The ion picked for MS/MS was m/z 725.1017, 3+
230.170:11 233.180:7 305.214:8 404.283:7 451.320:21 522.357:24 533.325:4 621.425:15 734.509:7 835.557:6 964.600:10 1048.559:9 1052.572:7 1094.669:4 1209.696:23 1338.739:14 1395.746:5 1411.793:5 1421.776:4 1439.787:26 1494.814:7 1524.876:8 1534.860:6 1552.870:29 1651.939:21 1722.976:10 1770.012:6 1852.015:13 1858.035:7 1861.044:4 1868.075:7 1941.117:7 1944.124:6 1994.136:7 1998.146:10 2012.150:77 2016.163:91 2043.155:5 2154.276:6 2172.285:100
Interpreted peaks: 451.32 y1 +K[TMTpro]; 522.36 y2 +A; 621.43 y3 +V; 734.51 y4 +L; 835.56 y5 +T; 964.60 y6 +E; 1770.01 y10; 404.28 b1 +[TMTpro]-V; 533.33 b2 +E; 1094.67 b4 +K[TMTpro]E; 1209.70 b5 +D; 1338.74 b6 +E; 1439.79 b7 +T; 1552.87 b8 +L; 1651.94 b9 +V; 1722.98 b10 +A; 1421.78 b7-H2O; 1534.86 b8-H2O; 1411.79 a7; 1524.88 a8; 305.21 cleaved tag
Hits: {"[TMTpro]-VEK[TMTpro]EDETLVAK[TMTpro]": 0.99}
Theoretical neutral mass: 2172.2823 Da
Mass error: +0.4 ppm
Intensity explained: 40%
Backbone bonds with an ion: 9 of 10
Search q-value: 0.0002
Measured neutral mass: 2172.283 Da
Order taken from the database: K3-E4

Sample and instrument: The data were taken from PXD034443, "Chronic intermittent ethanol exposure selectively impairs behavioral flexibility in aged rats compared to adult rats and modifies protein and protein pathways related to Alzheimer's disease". Species sampled: Rattus norvegicus. The protein sample was treated with trypsin for digestion. The peptides were measured on Q Exactive HF.